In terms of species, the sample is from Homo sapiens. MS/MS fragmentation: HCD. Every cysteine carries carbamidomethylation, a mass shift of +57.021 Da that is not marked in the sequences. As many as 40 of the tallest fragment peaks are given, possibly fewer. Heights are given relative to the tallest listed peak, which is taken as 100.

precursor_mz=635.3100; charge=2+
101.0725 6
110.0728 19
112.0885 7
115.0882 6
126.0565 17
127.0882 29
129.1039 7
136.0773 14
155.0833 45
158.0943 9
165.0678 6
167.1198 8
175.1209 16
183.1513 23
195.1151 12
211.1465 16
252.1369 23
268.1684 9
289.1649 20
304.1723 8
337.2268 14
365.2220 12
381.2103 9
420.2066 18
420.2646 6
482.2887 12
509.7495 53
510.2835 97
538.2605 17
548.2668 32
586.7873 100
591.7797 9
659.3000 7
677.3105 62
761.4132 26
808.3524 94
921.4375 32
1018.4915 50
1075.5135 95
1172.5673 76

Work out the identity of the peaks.
m/z 101.0725: imm. Q
m/z 112.0885: imm. R-NH3
m/z 127.0882: PG-CO internal
m/z 155.0833: PG internal
m/z 158.0943: y1-NH3
m/z 167.1198: a2
m/z 175.1209: y1
m/z 183.1513: PL-CO internal
m/z 195.1151: b2
m/z 211.1465: PL internal
m/z 252.1369: b3
m/z 268.1684: GPL internal
m/z 289.1649: y3
m/z 365.2220: PGPL internal
m/z 420.2066: y4
m/z 509.7495: y9 2+
m/z 538.2605: y10 2+
m/z 548.2668: y5
m/z 586.7873: y11 2+
m/z 659.3000: y6-H2O
m/z 677.3105: y6
m/z 808.3524: y7
m/z 921.4375: y8
m/z 1018.4915: y9
m/z 1075.5135: y10
m/z 1172.5673: y11

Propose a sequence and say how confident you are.
* PPGPLMEQMGGR | 0.99